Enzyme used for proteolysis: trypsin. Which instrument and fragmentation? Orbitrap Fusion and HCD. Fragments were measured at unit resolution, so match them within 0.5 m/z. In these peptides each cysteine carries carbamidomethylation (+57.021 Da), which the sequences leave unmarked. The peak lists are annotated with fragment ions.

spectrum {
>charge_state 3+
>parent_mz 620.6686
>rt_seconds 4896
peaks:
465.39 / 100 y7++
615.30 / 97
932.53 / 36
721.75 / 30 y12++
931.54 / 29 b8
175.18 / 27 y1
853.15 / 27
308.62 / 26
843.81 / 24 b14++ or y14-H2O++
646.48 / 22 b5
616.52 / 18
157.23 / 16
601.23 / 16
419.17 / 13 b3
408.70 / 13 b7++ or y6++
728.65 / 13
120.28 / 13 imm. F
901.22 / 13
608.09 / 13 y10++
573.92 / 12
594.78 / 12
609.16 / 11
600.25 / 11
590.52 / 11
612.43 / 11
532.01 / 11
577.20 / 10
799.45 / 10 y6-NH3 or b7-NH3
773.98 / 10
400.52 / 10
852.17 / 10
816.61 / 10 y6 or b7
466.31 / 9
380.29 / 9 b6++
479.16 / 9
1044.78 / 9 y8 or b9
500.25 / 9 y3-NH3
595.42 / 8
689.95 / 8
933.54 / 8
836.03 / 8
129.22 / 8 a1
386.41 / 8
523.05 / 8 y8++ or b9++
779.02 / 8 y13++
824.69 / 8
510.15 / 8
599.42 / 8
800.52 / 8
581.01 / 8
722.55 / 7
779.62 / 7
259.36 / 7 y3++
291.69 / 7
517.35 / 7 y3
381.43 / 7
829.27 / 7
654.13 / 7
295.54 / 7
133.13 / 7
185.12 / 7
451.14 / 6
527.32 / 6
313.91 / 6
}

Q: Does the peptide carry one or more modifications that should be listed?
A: None to report.

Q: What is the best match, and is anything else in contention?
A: RFDLNLGDIAEVWRR
Assignment confidence: 99%

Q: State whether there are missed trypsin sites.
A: 2 in total, after R1 and R14.

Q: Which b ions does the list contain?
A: b3, b5, b6 and b8.